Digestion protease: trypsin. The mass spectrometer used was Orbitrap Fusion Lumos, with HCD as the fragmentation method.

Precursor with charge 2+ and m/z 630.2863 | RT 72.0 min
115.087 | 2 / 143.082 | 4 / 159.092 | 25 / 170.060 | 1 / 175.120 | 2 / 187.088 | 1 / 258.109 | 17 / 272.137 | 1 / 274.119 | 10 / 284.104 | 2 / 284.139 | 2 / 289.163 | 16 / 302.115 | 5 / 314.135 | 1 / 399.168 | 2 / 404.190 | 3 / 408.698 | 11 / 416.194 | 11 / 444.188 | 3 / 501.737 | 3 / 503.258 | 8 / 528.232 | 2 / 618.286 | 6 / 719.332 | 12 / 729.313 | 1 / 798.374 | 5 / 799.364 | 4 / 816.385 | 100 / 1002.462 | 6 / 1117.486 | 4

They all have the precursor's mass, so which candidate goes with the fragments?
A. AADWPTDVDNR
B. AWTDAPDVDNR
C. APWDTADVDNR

Pick A, AADWPTDVDNR.

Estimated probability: 0.99
Peaks accounted for:
a2: 115.09
b2: 143.08
Imm-W: 159.09
y1: 175.12
b3: 258.11
y2-NH3: 272.14
int DW-CO: 274.12
int WP: 284.14
y2: 289.16
int DW: 302.12
int PTD: 314.14
int DWP: 399.17
y3: 404.19
y7++: 408.70
a4: 416.19
b4: 444.19
y8++: 501.74
y4: 503.26
int PTDVD: 528.23
y5: 618.29
y6: 719.33
y7-H2O: 798.37
y7-NH3: 799.36
y7: 816.39
y8: 1002.46
y9: 1117.49